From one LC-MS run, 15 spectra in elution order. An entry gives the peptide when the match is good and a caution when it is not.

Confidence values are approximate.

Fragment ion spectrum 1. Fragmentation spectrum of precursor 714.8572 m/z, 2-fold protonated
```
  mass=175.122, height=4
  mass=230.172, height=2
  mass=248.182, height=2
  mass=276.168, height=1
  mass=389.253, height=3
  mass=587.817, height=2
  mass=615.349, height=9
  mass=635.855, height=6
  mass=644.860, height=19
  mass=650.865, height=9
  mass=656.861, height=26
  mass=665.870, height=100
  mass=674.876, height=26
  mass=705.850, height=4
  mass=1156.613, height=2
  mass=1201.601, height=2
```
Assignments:
ion	m/z
y1 +R	175.12
y2 +T	276.17
y3 +L	389.25
y5 +PE	615.35
b9-98	1156.61
prec-98^2	665.87
prec-18^2	705.85
tag ion	230.17
Possible identities: {"(+229.16)-SSRSS(+79.97)PELTR": "50%", "(+229.16)-S(+79.97)SRSSPELTR": "15%", "(+229.16)-SS(+79.97)RSSPELTR": "15%", "(+229.16)-SSRS(+79.97)SPELTR": "10%"}
The doubt is over which residue is modified.
Taxon: Homo sapiens
Measured neutral mass: 1427.700 Da

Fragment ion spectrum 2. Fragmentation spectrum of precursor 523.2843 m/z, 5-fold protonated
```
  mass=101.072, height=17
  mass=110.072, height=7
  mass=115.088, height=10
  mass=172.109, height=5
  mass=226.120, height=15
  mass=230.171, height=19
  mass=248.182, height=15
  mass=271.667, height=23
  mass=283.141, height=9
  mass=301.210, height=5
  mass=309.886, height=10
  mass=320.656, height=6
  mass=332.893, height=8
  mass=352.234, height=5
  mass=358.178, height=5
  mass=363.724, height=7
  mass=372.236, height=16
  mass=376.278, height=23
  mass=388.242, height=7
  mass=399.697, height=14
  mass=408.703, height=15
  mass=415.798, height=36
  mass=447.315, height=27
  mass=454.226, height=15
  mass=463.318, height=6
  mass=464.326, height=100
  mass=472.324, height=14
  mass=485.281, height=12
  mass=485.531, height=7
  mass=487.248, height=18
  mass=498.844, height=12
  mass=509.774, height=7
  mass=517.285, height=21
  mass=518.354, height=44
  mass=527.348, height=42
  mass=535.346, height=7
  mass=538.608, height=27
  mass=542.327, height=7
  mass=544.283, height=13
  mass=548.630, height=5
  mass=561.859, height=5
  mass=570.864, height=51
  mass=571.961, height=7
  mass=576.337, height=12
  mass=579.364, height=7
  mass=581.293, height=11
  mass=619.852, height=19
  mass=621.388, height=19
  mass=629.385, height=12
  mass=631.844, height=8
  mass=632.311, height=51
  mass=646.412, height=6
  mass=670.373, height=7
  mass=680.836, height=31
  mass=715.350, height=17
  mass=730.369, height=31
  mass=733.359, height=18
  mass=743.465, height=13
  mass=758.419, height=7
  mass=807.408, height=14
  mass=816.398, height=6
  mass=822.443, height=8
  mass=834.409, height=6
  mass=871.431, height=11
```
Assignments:
ion	m/z
y1 +K(+229.16)	376.28
y2 +A	447.32
y3 +A	518.35
y4 +Q	646.41
y5 +P	743.47
y5^2	372.24
b3^2 +(+229.16)-RSS(+79.97)	320.66
b10^2	680.84
b10^3	454.23
b11^2 +V	730.37
b11^3	487.25
b13^2 +PG	807.41
b13^3	538.61
b14^2 +Q	871.43
b14^3	581.29
y4-17	629.39
y5-17^2	363.72
b3-98	542.33
b3-98^2	271.67
b10-98^2	631.84
b13-98^2	758.42
b14-98^2	822.44
int. PGQ	283.14
immonium Q	101.07
tag ion	230.17
Possible identities: {"(+229.16)-RSS(+79.97)PSARPPDVPGQQPQAAK(+229.16)": "80%", "(+229.16)-RS(+79.97)SPSARPPDVPGQQPQAAK(+229.16)": "20%"}
The doubt is over which residue is modified.
Taxon: Homo sapiens
Measured neutral mass: 2611.385 Da

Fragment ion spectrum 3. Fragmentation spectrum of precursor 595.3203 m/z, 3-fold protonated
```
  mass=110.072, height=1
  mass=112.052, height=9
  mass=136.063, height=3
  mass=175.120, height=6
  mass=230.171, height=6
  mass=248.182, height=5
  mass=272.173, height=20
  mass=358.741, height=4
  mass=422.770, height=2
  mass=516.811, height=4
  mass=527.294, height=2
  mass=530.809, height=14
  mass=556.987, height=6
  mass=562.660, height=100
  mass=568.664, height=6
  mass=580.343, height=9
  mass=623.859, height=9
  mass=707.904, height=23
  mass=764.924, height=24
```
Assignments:
ion	m/z
y1 +R	175.12
y2 +P	272.17
b2^2 +(+229.16)-K(+229.16)E	358.74
b3^2 +Q	422.77
b5^2 +SE	530.81
b6^2 +V	580.34
b7^2 +S	623.86
y5-98	527.29
b9-98^2	707.90
prec-98^3	562.66
tag ion	230.17
Possible identities: {"(+229.16)-K(+229.16)EQSEVSVS(+79.97)PR": "98%"}
Bonds covered: 7 of 10
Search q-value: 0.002
Taxon: Homo sapiens
Measured neutral mass: 1782.939 Da

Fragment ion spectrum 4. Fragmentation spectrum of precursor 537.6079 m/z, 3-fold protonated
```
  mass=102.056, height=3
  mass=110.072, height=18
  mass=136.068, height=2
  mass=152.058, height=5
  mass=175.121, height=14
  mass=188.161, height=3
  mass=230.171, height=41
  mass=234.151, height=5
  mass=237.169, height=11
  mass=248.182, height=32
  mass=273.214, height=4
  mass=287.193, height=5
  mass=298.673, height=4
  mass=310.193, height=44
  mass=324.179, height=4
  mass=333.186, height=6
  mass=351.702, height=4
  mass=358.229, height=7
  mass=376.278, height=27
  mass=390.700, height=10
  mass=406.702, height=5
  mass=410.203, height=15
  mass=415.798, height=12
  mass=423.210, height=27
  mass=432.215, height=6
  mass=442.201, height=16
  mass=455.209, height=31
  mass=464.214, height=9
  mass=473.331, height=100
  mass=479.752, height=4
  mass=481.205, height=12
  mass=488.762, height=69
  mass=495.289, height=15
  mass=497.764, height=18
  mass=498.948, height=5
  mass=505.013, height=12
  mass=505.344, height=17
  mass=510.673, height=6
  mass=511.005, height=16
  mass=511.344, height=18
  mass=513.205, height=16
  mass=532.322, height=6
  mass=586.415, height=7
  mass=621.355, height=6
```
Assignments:
ion	m/z
y1 +K(+229.16)	376.28
y2 +P	473.33
y2^2	237.17
y3 +L	586.42
b1 +(+229.16)-Q	358.23
b2 +H	495.29
b3^2 +T	298.67
b6^2 +S(+79.97)M(+15.99)D	513.21
b4-98^2	333.19
b5-98^2	406.70
b6-98^2	464.21
immonium H	110.07
tag ion	230.17
Possible identities: {"(+229.16)-QHTS(+79.97)M(+15.99)DLPK(+229.16)": "85%", "(+229.16)-QHT(+79.97)SM(+15.99)DLPK(+229.16)": "15%"}
The doubt is over which residue is modified.
Bonds covered: 6 of 8
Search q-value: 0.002
Taxon: Homo sapiens
Measured neutral mass: 1609.802 Da

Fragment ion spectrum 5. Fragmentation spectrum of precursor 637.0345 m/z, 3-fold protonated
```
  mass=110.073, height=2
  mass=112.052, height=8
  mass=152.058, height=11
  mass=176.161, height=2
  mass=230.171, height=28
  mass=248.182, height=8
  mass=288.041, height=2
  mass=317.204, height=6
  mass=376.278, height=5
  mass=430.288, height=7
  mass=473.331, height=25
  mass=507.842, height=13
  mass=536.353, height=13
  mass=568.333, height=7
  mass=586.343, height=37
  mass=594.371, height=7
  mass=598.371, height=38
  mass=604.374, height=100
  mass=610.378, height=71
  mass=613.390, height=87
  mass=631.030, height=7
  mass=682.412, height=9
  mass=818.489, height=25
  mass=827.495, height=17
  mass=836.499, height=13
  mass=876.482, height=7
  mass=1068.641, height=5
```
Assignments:
ion	m/z
y1 +K(+229.16)	376.28
y2 +P	473.33
y5^2 +PSK(+229.16)	507.84
y6^2 +G	536.35
y8^2 +PG	613.39
b1 +(+229.16)-S	317.20
b2 +L	430.29
b4-98	586.34
prec-98^3	604.37
prec-18^3	631.03
tag ion	230.17
Possible identities: {"(+229.16)-SLSS(+79.97)PGGPSK(+229.16)PK(+229.16)": "90%", "(+229.16)-SLS(+79.97)SPGGPSK(+229.16)PK(+229.16)": "10%"}
The doubt is over which residue is modified.
Bonds covered: 7 of 11
Taxon: Homo sapiens
Measured neutral mass: 1908.082 Da

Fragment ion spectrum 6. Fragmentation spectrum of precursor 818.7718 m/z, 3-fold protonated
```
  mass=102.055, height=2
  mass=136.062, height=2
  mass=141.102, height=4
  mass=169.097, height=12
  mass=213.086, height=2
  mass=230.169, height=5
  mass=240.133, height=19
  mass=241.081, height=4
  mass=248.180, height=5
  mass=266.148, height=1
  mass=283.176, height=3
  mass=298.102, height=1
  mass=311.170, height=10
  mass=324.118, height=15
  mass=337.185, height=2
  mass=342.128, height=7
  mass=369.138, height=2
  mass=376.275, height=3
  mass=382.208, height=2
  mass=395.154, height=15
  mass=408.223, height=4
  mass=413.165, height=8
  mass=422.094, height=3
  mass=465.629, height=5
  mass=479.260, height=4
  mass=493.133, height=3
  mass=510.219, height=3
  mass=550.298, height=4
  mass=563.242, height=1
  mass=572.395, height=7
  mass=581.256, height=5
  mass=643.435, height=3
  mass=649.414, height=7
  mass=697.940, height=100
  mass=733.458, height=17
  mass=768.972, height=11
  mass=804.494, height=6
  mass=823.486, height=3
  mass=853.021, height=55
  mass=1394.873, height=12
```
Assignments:
ion	m/z
y1 +K(+229.16)	376.28
y3 +PV	572.40
y4 +A	643.44
y8^2	649.41
y9 +P	1394.87
y9^2	697.94
y10^2 +A	733.46
y11^2 +A	768.97
y12^2 +A	804.49
y13^2 +P	853.02
b2-98	241.08
b3-98	342.13
b3-18	422.09
b4-98	413.17
b4-18	493.13
b5-98	510.22
b6-98	581.26
int. AP-28	141.10
int. AP	169.10
int. APA	240.13
int. APP	266.15
int. APAA	311.17
int. PAAP	337.19
int. PAAPA	408.22
int. PAAPAA	479.26
int. PPAEK(+229.16)A	823.49
immonium E	102.06
tag ion	230.17
Possible identities: {"(+42.01)-S(+79.97)ETAPAAPAAAPPAEK(+229.16)APVK(+229.16)": "85%", "(+42.01)-SET(+79.97)APAAPAAAPPAEK(+229.16)APVK(+229.16)": "10%"}
The doubt is over which residue is modified.
Bonds covered: 9 of 19
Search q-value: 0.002
Taxon: Homo sapiens
Measured neutral mass: 2453.294 Da

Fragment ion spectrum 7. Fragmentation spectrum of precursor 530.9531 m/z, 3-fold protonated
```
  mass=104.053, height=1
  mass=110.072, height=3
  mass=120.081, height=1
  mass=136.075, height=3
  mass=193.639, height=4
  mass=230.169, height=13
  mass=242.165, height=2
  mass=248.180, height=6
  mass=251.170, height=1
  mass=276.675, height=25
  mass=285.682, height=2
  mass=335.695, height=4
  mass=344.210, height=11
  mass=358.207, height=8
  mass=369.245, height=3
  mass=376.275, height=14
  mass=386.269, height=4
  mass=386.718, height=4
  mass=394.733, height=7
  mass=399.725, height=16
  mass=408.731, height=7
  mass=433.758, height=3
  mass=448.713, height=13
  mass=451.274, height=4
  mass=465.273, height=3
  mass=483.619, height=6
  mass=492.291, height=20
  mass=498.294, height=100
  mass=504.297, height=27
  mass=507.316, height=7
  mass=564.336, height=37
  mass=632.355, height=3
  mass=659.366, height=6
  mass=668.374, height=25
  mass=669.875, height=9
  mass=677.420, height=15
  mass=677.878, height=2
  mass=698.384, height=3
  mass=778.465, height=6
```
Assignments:
ion	m/z
y1 +K(+229.16)	376.28
y2 +M	507.32
y3 +G	564.34
y4 +L	677.42
y5 +T	778.47
b1 +(+229.16)-R	386.27
b1^2	193.64
b2^2 +P	242.17
b3-98^2	276.68
b4-98^2	358.21
b5-98^2	408.73
b5-18^2	448.71
b6-98^2	465.27
prec-98^3	498.29
immonium M	104.05
immonium Y	136.08
tag ion	230.17
Possible identities: {"(+229.16)-RPS(+79.97)YTLGMK(+229.16)": "99%"}
Bonds covered: 7 of 8
Taxon: Homo sapiens
Measured neutral mass: 1589.837 Da

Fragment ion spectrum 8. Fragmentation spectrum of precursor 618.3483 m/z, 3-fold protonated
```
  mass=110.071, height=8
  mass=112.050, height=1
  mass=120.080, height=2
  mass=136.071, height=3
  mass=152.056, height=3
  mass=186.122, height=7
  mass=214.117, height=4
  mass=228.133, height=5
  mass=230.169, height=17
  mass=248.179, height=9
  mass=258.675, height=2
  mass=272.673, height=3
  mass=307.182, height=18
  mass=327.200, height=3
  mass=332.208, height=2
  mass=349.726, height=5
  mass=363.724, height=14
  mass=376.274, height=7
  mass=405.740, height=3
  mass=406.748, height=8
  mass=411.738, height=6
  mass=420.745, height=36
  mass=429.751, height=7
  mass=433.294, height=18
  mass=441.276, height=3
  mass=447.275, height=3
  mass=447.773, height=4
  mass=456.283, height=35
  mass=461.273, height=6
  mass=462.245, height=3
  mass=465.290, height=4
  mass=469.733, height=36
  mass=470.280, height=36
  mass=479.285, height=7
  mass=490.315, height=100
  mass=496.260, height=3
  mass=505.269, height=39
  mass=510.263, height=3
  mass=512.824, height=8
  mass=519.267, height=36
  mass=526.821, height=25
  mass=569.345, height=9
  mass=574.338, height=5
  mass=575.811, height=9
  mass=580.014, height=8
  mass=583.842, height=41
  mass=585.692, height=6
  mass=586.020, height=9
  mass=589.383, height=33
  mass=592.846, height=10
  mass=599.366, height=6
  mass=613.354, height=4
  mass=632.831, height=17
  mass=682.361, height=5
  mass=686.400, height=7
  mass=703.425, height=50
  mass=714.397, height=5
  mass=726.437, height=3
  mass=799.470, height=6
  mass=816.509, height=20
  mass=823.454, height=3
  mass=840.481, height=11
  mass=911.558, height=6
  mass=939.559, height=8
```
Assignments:
ion	m/z
y1 +K(+229.16)	376.27
y2 +G	433.29
y3 +G	490.32
y4 +V	589.38
y5 +N	703.43
y6 +L	816.51
b3^2 +(+229.16)-RAS	272.67
b6^2 +S(+79.97)LN	469.73
b7^2 +V	519.27
b8^2 +L	575.81
b9^2 +N	632.83
b10^2 +V	682.36
y5-17	686.40
b4-98	613.35
b4-98^2	307.18
b5-98	726.44
b5-98^2	363.72
b6-98	840.48
b6-98^2	420.75
b7-98	939.56
b7-98^2	470.28
b7-18^2	510.26
b8-98^2	526.82
b9-98^2	583.84
prec-98^3	585.69
int. NV-28	186.12
int. NV	214.12
int. LN	228.13
int. LNV	327.20
tag ion	230.17
Possible identities: {"(+229.16)-RASS(+79.97)LNVLNVGGK(+229.16)": "95%"}
Bonds covered: 8 of 12
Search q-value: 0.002
Measured neutral mass: 1852.023 Da

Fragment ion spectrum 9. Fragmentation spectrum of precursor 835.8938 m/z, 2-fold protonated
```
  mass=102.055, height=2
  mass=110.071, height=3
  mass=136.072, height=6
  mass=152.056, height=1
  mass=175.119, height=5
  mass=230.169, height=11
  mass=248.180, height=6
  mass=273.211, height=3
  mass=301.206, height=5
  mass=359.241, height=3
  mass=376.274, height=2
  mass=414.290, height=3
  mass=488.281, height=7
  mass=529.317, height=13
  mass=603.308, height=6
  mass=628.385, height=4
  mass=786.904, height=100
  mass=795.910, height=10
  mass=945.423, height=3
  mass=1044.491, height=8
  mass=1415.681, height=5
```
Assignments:
ion	m/z
y1 +R	175.12
y3 +IA	359.24
y4 +E	488.28
y5 +D	603.31
b1 +(+229.16)-A	301.21
b2 +L	414.29
b3 +D	529.32
b4 +V	628.39
y9-98	945.42
y10-98	1044.49
a1	273.21
prec-98^2	786.90
immonium E	102.06
tag ion	230.17
Possible identities: {"(+229.16)-ALDVS(+79.97)ASDDEIAR": "55%", "(+229.16)-ALDVSAS(+79.97)DDEIAR": "40%"}
The doubt is over which residue is modified.
Taxon: Homo sapiens
Measured neutral mass: 1669.773 Da

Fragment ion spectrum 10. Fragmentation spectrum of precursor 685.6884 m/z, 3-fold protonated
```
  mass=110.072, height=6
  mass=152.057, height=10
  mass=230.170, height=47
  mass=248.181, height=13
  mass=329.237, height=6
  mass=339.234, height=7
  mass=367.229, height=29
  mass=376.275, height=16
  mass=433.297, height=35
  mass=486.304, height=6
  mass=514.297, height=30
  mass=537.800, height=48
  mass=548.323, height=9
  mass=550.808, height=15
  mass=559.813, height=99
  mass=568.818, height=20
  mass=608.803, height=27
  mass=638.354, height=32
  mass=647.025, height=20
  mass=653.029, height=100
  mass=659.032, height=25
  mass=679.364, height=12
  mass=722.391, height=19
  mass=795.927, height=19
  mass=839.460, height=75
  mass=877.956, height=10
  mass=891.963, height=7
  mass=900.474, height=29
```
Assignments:
ion	m/z
y1 +K(+229.16)	376.28
y2 +G	433.30
y3 +D	548.32
y4 +M	679.36
y8^2	608.80
b1 +(+229.16)-H	367.23
b2 +F	514.30
b5 +PLD	839.46
y8-98^2	559.81
y11-98^2	722.39
y12-98^2	795.93
a1	339.23
a2	486.30
prec-98^3	653.03
immonium H	110.07
tag ion	230.17
Possible identities: {"(+229.16)-HFPLDLRTS(+79.97)MDGK(+229.16)": "65%", "(+229.16)-HFPLDLRT(+79.97)SMDGK(+229.16)": "30%"}
The doubt is over which residue is modified.
Taxon: Homo sapiens
Measured neutral mass: 2054.043 Da

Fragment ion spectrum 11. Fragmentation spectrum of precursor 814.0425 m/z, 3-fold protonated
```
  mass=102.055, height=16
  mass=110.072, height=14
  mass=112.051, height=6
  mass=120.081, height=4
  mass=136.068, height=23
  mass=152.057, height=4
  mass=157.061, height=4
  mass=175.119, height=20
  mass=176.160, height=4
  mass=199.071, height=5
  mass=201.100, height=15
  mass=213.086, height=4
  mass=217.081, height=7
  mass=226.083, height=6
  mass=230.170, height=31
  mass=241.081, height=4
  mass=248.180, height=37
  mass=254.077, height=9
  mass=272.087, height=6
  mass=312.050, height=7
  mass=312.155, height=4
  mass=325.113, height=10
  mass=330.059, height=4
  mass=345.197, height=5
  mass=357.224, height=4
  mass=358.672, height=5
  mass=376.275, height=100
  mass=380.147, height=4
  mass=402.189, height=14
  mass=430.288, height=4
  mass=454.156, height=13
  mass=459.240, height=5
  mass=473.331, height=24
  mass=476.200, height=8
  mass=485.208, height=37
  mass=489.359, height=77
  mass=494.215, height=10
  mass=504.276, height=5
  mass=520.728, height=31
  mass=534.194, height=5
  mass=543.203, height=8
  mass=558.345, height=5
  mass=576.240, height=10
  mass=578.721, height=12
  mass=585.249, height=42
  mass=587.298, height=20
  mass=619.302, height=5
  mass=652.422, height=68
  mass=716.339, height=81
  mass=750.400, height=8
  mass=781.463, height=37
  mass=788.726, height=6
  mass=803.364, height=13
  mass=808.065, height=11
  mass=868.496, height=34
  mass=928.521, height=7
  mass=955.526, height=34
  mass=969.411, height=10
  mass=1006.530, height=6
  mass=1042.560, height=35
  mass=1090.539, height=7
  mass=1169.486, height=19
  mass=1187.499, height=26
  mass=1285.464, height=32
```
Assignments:
ion	m/z
y1 +K(+229.16)	376.28
y2 +I	489.36
y3 +Y	652.42
y4 +E	781.46
y5 +S	868.50
y6 +S	955.53
y7 +S	1042.56
b1 +(+229.16)-D	345.20
b2 +N	459.24
b3 +Q	587.30
b4 +E	716.34
b9	1285.46
b9-98	1187.50
int. ES-18	199.07
int. ES	217.08
int. SEY	380.15
immonium E	102.06
tag ion	230.17
Possible identities: {"(+229.16)-DNQESS(+79.97)DAELSSSEYIK(+229.16)": "98%"}
Bonds covered: 12 of 16
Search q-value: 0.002
Taxon: Homo sapiens
Measured neutral mass: 2439.106 Da

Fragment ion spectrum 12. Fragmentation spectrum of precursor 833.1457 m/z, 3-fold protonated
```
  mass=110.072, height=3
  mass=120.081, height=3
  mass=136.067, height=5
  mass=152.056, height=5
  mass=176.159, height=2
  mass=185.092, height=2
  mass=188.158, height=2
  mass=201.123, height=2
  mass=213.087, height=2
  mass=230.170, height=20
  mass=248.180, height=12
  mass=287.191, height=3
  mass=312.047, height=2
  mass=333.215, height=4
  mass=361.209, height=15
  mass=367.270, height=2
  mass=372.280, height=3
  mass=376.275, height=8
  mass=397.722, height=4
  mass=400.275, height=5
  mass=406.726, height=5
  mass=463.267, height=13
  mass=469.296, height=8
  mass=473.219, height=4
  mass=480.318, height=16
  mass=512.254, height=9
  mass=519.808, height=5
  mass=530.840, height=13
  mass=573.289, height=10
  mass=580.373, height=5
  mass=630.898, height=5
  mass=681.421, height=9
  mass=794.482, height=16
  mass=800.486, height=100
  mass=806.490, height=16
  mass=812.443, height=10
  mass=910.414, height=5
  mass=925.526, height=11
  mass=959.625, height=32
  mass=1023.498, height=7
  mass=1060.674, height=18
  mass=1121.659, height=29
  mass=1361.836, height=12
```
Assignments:
ion	m/z
y1 +K(+229.16)	376.28
y2^2 +K(+229.16)	367.27
y4 +PE	959.63
y4^2	480.32
y5 +T	1060.67
y5^2	530.84
y6^2 +V	580.37
y7^2 +T	630.90
y8 +T	1361.84
y8^2	681.42
b1 +(+229.16)-G	287.19
b2 +I	400.28
b6	910.41
b7 +L	1023.50
b3-98	469.30
b6-98	812.44
b7-98	925.53
a2	372.28
prec-98^3	800.49
int. TV	201.12
tag ion	230.17
Possible identities: {"(+229.16)-GIS(+79.97)QTNLITTVTPEK(+229.16)K(+229.16)": "95%", "(+229.16)-GISQT(+79.97)NLITTVTPEK(+229.16)K(+229.16)": "5%"}
The doubt is over which residue is modified.
Bonds covered: 11 of 15
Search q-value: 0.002
Taxon: Homo sapiens
Measured neutral mass: 2496.415 Da

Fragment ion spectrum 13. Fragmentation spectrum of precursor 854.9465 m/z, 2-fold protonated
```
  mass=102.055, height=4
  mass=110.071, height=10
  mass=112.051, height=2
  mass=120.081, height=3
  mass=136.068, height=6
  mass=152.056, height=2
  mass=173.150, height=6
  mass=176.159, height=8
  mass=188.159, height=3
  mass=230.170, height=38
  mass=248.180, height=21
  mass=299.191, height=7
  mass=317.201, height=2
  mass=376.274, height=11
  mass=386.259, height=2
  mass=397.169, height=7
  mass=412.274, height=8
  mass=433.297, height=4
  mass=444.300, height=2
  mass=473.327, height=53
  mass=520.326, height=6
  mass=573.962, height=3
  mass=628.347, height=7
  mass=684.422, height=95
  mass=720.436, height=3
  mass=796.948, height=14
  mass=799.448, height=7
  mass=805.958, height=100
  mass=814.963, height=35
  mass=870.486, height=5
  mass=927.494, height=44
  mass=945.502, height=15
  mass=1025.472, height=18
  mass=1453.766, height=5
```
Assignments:
ion	m/z
y1 +K(+229.16)	376.27
y2 +P	473.33
y4 +PN	684.42
y5 +D	799.45
y6 +A	870.49
b1 +(+229.16)-S(+79.97)	397.17
b7	1025.47
b2-98	412.27
b4-98	628.35
b7-98	927.49
prec-98^2	805.96
immonium E	102.06
tag ion	230.17
Possible identities: {"(+229.16)-S(+79.97)LSELADPNPK(+229.16)": "90%", "(+229.16)-SLS(+79.97)ELADPNPK(+229.16)": "10%"}
The doubt is over which residue is modified.
Bonds covered: 6 of 10
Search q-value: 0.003
Taxon: Homo sapiens
Measured neutral mass: 1707.878 Da

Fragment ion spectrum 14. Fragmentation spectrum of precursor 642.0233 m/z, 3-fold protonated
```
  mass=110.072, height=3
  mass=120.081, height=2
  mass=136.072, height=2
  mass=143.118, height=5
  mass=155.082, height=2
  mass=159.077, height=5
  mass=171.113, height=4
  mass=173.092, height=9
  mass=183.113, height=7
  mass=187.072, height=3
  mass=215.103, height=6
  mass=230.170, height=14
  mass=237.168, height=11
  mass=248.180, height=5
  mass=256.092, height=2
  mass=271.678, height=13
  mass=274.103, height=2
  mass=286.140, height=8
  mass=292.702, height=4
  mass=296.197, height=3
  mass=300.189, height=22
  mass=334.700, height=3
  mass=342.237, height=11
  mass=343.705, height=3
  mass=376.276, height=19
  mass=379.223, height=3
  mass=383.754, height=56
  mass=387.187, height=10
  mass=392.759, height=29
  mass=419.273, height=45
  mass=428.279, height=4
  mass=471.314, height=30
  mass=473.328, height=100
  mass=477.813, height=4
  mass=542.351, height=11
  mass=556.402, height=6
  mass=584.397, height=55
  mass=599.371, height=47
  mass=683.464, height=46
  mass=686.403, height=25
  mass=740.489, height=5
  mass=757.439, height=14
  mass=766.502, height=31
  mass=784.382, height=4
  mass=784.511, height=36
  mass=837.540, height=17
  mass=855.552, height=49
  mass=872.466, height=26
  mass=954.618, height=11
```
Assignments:
ion	m/z
y1 +K(+229.16)	376.28
y2 +P	473.33
y2^2	237.17
y5 +SGS(+79.97)	784.38
b2 +(+229.16)-IQ	471.31
b3 +I	584.40
b4 +V	683.46
b5 +T	784.51
b6 +A	855.55
b7 +V	954.62
y3-98	542.35
y3-98^2	271.68
y4-98	599.37
y4-98^2	300.19
y5-98	686.40
y5-98^2	343.71
y6-98	757.44
y6-98^2	379.22
y7-98	872.47
b5-18	766.50
b6-18	837.54
a3	556.40
int. AV-28	143.12
int. TA-18	155.08
int. AS	159.08
int. AV	171.11
int. TA	173.09
int. DA	187.07
int. VD	215.10
int. DAS-18	256.09
int. DAS	274.10
int. AVD	286.14
int. TAVD	387.19
tag ion	230.17
Possible identities: {"(+229.16)-IQIVTAVDASGS(+79.97)PK(+229.16)": "99%"}
Bonds covered: 9 of 13
Taxon: Homo sapiens
Measured neutral mass: 1923.048 Da

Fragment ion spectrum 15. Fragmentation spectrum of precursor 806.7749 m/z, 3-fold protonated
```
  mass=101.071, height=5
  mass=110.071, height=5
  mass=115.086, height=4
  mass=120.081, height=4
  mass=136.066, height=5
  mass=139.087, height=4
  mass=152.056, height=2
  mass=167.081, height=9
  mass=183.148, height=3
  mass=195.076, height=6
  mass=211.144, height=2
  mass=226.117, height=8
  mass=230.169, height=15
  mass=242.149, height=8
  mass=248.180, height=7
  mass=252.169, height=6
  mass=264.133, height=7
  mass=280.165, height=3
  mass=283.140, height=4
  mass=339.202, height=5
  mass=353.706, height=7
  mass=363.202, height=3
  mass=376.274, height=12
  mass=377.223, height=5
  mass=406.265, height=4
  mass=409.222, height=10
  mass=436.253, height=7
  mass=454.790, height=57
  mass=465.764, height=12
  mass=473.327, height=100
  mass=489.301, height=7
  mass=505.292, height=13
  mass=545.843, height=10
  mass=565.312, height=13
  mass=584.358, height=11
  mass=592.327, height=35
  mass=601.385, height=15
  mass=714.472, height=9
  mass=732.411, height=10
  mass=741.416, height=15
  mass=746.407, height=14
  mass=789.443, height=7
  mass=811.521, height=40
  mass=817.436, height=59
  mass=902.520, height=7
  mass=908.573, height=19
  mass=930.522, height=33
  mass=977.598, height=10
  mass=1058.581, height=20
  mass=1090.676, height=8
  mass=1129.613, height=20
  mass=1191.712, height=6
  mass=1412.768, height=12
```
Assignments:
ion	m/z
y1 +K(+229.16)	376.27
y2 +P	473.33
y3 +Q	601.39
y4 +L	714.47
y5 +P	811.52
y5^2	406.27
y6 +P	908.57
y6^2	454.79
b2 +(+229.16)-FQ	505.29
b3 +S	592.33
b5 +PQ	817.44
b6 +I	930.52
b7 +Q	1058.58
b8 +A	1129.61
y3-17	584.36
y7-98	977.60
y7-98^2	489.30
y8-98	1090.68
y8-98^2	545.84
b11-98	1412.77
a5	789.44
int. PL-28	183.15
int. PL	211.14
int. PQ	226.12
int. QI	242.15
int. PQI	339.20
int. PPLQ	436.25
immonium Q	101.07
immonium F	120.08
tag ion	230.17
Possible identities: {"(+229.16)-FQSPQIQATIS(+79.97)PPLQPK(+229.16)": "99%"}
Bonds covered: 12 of 16
Taxon: Homo sapiens
Measured neutral mass: 2417.303 Da

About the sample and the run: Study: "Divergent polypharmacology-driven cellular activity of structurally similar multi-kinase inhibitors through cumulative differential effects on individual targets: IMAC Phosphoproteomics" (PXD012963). The sample under study is from Homo sapiens. Conditions of this sample: strain: NCI-H1155; material: cells; health: lung cancer cell line; dose: 1 µM; time: 3 h; extract: IMAC phosphopeptide enrichment; tmt channels: DMSO vehicle, foretinib, cabozantinib (duplicates each). The proteins were cleaved with trypsin. Recorded on Q Exactive.